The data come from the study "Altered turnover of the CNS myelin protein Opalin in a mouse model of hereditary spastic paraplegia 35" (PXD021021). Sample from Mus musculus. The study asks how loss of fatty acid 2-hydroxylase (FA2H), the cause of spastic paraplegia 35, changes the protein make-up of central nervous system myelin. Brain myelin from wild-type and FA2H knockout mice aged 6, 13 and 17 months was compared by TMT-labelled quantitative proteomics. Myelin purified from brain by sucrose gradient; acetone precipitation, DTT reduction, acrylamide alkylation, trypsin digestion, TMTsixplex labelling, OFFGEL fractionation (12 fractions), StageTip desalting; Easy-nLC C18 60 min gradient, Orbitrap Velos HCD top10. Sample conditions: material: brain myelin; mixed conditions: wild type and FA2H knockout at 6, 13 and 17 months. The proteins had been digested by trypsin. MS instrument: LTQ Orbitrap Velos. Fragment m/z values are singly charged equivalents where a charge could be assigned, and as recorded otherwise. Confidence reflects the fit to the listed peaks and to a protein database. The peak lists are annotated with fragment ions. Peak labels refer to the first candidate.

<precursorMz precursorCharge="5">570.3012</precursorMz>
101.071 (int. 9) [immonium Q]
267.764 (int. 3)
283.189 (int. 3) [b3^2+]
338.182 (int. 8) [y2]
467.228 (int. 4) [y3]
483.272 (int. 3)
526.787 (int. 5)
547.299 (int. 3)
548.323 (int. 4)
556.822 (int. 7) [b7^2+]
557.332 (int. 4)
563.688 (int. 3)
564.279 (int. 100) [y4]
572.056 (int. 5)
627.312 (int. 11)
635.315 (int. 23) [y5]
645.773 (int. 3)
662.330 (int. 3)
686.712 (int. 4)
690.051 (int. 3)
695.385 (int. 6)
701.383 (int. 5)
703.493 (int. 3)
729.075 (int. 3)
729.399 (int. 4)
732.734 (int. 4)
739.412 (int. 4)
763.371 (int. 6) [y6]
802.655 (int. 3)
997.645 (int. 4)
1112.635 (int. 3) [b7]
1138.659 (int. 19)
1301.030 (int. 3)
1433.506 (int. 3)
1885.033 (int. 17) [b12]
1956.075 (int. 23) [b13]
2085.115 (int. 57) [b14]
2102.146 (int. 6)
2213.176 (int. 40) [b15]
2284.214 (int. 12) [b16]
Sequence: (tmt)-VVHLYRN(deam)GK(tmt)DQDAEQAPEYR 85%
Modifications: a TMT 6/10/11-plex tag on the N-terminus, deamidation on N7 and a TMT 6/10/11-plex tag on K9 | Monoisotopic mass: 2846.4717 Da | Precursor error: -0.7 ppm | Share of listed intensity explained: 72% | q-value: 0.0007 | Source protein: Myelin-oligodendrocyte glycoprotein (Mog, Q61885) | Taxon: Mus musculus | Residues the ladder does not order: V1-H3, L4-N7, G8-D12, Y19-R20